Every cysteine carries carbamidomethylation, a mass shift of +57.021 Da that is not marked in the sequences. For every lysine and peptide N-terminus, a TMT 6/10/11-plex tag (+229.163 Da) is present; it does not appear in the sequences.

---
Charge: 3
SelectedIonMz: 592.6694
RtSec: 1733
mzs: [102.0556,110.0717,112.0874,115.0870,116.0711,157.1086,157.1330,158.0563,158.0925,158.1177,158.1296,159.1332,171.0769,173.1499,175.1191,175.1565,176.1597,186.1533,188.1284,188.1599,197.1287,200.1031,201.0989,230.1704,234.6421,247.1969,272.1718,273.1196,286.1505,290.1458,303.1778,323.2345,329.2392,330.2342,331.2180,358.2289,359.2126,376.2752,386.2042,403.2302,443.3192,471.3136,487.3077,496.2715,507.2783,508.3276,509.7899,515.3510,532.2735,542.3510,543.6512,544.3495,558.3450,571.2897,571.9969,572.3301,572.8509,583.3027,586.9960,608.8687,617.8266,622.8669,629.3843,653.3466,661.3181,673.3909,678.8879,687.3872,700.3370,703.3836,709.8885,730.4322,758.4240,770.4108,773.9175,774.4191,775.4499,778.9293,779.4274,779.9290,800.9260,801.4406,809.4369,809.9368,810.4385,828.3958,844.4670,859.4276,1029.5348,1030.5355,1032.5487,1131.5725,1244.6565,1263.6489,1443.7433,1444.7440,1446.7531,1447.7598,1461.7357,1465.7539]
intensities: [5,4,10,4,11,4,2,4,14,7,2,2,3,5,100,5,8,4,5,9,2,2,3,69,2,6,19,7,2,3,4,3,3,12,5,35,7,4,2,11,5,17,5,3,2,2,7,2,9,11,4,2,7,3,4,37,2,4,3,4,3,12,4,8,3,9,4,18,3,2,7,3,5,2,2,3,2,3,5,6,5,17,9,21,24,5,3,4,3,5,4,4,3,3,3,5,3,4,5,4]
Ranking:
* QIASEKEEIDR | 99%
Elemental formula: C70[13C]8H132N18[15N]2O26
Calculated monoisotopic mass: 1774.9831 Da
Explained intensity: 53%
Bonds covered: 10 of 10
Source protein: RalA-binding protein 1 (Ralbp1, Q62172)
Location: 506-516
Species: Mus musculus
Precursor neutral mass: 1774.986 Da
Order taken from the database: none
Labelled peaks: y1 = 175.12, cleaved tag = 230.17, b1 = 358.23, b8++ = 687.39, b10++ = 801.44, b2 = 471.31, y1-NH3 = 158.09, a1 = 330.23, b7++ = 622.87, b3 = 542.35, y3 = 403.23, imm. R-NH3 = 112.09, y4 = 532.27, y9++ = 653.35, y6++ = 509.79, y10++ = 709.89, y2-NH3 = 273.12, b6++ = 558.35, internal EK = 487.31, imm. E = 102.06, b5 = 758.42, a2 = 443.32, y1-H2O = 157.11, b4 = 629.38, precursor-NH3+++ = 587.00, a5 = 730.43, y2 = 290.15, y8++ = 617.83, y5 = 661.32, y3-NH3 = 386.20, internal SEKE = 703.38

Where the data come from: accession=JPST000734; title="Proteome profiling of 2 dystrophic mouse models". Sample species: Mus musculus. Protease: trypsin. Data were collected with HCD fragmentation on Q Exactive.